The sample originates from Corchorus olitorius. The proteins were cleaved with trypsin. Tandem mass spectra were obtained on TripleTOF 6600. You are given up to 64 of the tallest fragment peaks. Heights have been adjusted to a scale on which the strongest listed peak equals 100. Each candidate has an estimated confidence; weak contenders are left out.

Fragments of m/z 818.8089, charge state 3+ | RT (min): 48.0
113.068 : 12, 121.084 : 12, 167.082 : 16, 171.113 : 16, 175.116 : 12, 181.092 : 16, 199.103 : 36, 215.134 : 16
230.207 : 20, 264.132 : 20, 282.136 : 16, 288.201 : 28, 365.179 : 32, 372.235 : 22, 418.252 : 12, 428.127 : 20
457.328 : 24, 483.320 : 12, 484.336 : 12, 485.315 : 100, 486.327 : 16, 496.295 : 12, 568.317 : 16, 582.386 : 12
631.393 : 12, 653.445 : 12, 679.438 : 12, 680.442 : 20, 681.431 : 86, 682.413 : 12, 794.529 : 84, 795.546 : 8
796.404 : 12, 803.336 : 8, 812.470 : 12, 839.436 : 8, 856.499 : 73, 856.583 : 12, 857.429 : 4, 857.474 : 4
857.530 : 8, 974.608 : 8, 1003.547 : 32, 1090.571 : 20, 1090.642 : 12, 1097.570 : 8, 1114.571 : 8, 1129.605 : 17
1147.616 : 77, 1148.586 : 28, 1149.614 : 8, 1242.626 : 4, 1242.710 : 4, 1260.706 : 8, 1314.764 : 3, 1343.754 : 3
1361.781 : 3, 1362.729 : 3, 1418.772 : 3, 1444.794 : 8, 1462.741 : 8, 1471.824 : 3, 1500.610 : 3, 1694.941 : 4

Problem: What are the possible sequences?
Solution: [iTRAQ4plex]-LNLPVLPTTTIGSFPQTLELR - 99%

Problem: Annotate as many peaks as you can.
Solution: 485.315 is b3, 681.431 is b5, 794.529 is b6, 1147.616 is y10, 856.499 is y7, 1003.547 is y8, 288.201 is y2, 457.328 is a3, 372.235 is b2, 1090.571 is y9, 1129.605 is y10-H2O, 171.113 is internal IG, 175.116 is y1, 653.445 is a5, 974.608 is b8-H2O, 1260.706 is y11, 1444.794 is y13-H2O, 1343.754 is y12-H2O